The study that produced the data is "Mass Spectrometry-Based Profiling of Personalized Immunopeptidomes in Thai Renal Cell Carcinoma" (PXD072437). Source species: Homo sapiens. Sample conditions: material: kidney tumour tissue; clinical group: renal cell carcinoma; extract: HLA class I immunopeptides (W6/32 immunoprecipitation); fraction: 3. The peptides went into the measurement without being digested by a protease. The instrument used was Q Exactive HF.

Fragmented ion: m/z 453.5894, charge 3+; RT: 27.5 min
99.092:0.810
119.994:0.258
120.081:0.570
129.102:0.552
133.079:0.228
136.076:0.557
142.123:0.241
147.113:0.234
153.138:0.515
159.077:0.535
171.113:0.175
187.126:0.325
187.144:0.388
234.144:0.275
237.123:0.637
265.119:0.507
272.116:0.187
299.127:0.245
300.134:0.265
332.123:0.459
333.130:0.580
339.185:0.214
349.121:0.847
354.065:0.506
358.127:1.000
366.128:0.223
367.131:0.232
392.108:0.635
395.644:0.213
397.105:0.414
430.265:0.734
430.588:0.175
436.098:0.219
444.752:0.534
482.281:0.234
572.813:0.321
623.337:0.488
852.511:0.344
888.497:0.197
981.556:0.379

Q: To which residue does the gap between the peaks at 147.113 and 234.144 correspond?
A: Measured gap 87.031 versus residue mass 87.032: a match to serine (S).

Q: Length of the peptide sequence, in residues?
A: A total of 11 residues.

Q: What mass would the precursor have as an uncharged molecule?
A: Result 1357.746 Da; calc: (m/z − 1.00728) × 3.

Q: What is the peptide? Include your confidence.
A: ITYETLKYISK (high)

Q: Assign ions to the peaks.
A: 129.102 y1-18, 136.076 imm. Y, 147.113 y1, 187.144 a2, 234.144 y2, 482.281 y8-18(2+), 572.813 y9(2+), 623.337 y10(2+), 852.511 y7, 981.556 y8